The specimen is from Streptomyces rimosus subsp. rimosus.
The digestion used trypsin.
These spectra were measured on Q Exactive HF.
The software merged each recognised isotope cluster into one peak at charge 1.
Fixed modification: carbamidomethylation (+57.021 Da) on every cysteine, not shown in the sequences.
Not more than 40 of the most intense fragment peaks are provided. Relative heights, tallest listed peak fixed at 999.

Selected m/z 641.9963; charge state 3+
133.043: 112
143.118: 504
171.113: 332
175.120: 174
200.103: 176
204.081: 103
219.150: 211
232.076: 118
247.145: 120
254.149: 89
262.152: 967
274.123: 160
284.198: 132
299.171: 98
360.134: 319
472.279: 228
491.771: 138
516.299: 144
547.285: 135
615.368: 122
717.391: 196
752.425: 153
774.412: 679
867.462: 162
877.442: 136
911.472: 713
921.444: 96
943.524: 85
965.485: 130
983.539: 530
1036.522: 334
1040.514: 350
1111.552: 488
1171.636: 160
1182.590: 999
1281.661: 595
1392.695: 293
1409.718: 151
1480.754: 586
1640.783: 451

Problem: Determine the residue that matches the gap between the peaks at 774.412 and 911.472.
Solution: The spacing comes out at 137.060. That corresponds to histidine (H), residue mass 137.059.

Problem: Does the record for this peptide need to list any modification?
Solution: None to report.

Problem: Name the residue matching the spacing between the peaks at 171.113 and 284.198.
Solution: The gap comes to 113.085. The residue that fits is leucine or isoleucine (L/I), residue mass 113.084.

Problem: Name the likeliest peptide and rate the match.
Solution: GLLCAQVAAEHGGLGLDSR [99%]

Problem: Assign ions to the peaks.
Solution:
133.043 C(cam) immonium
143.118 a_2
171.113 b_2
175.120 y_1
200.103 internal AQ
204.081 internal CA-CO
232.076 internal CA
262.152 y_2
274.123 internal LC
284.198 b_3
299.171 internal AQV
360.134 internal CAQ
547.285 y_5
717.391 y_7
774.412 y_8
877.442 y_17++
911.472 y_9
1040.514 y_10
1111.552 y_11
1182.590 y_12
1281.661 y_13
1392.695 y_14-NH3
1409.718 y_14
1480.754 y_15
1640.783 y_16

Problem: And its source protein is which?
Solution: Glutaryl-CoA dehydrogenase (acd, A0ABY3Z0D7), residues 43 to 61.

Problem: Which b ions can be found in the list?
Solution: b2 and b3.